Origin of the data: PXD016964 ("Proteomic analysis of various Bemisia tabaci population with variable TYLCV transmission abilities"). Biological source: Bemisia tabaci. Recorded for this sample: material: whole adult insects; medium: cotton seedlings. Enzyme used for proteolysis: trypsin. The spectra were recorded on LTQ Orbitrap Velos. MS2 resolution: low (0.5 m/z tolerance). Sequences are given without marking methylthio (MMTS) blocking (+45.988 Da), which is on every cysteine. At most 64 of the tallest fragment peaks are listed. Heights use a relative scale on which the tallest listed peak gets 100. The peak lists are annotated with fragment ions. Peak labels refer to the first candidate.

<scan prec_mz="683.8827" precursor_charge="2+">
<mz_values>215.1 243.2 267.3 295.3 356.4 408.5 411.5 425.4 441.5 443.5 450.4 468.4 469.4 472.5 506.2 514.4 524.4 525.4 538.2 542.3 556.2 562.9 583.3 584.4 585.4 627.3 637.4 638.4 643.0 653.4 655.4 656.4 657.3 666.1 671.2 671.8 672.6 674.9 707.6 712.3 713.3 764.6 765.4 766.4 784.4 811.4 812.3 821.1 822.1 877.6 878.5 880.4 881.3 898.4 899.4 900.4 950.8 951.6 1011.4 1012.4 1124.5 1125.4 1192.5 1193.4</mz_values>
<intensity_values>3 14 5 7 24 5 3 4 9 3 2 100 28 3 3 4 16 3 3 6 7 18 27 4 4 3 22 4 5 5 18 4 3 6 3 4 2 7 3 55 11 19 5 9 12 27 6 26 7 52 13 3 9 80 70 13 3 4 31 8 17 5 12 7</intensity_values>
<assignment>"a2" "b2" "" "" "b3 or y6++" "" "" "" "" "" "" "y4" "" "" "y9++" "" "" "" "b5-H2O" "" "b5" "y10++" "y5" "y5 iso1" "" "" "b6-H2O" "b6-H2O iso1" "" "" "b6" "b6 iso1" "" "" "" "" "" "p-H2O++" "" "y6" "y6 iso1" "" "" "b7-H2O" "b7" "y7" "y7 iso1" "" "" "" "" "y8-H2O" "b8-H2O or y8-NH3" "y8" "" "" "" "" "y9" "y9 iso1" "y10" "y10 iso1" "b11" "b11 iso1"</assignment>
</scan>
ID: IEIISVEDPPVR (prob. 0.99)
Molecular formula: C61H103N15O20 | Share of listed intensity explained: 61% | Backbone bonds with an ion: 8 of 11 | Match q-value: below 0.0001 | Species: Bemisia tabaci | Observed mass: 1365.751 Da | Order taken from the database: I1-E2, P9-V11